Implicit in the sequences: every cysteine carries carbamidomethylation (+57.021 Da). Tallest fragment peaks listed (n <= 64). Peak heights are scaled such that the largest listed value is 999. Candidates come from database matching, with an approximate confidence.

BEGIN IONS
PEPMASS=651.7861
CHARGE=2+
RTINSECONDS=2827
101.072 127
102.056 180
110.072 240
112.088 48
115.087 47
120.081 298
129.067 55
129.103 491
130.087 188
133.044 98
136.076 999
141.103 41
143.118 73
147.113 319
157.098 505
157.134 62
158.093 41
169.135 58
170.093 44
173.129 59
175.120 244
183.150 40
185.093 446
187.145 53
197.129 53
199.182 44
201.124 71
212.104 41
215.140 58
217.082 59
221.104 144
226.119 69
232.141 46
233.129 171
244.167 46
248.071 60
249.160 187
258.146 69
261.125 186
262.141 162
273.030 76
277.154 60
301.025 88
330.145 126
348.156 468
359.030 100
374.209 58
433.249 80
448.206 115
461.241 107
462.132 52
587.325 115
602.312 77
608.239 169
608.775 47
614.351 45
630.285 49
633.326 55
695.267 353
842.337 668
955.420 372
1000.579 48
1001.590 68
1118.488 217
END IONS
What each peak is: y1 +K (147.113), y2 +D (262.141), y4 +GE (448.206), y5 +C (608.239), y6 +S (695.267), y7 +F (842.337), y8 +L (955.420), y9 +Y (1118.488), b2 +SP (185.093), b3 +Y (348.156), b4 +L (461.241), y1-H2O (129.103), y1-NH3 (130.087), b3-H2O (330.145), a2 (157.098), a4 (433.249), int PY-CO (233.129), int SC (248.071), int YL-CO (249.160), int PY (261.125), int YL (277.154), int PYL (374.209), int CGED (462.132), Imm-E (102.056), Imm-F (120.081), Imm-C(cam) (133.044), Imm-Y (136.076)
Putative IDs:
* SPYLFSCGEDK, confident, 99%
Mods: only the fixed ones; Monoisotopic mass: 1301.5598 Da; Matched intensity: 73%; Cleavages seen: 8 of 10; From protein: Pleiotropic regulator 1 (PLRG1, O43660); Protein positions: 258-268; Protein's organism: Homo sapiens; Neutral mass: 1301.558 Da; Residues whose order the peaks leave open: S1-P2, G8-E9

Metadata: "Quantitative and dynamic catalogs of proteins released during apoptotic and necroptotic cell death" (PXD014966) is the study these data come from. The sample originates from Homo sapiens. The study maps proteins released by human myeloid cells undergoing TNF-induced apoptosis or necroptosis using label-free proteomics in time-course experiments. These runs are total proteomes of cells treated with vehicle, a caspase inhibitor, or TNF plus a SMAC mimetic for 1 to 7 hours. Conditions of this sample: treatment: vehicle (DMSO); time: 7 h; method: label-free. Proteolytic enzyme: trypsin. Method used for fragmentation: HCD.